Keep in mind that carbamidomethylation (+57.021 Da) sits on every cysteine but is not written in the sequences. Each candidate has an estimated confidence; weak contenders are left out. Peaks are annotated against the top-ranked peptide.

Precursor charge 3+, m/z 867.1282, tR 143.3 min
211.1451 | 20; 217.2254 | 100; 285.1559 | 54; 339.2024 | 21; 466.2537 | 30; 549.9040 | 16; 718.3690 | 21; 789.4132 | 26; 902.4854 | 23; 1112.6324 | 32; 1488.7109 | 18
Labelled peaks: 718.3690 -> y6, 789.4132 -> y7 +A, 902.4854 -> y8 +L, 1112.6324 -> y10 +PL, 285.1559 -> b3 +LGN, 211.1451 -> internal PL
ID: LGNVLFGDWKDIEPLLANLTENK (possible, 60%)

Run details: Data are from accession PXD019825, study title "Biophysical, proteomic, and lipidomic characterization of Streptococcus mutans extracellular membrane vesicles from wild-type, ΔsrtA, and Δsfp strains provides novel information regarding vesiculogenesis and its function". The sample was sourced from Streptococcus mutans serotype C. Sample conditions: material: cytoplasmic membrane; medium: Terleckyj defined medium; genotype: sfp deletion. Proteins were digested with trypsin. The spectra were recorded on Q Exactive HF.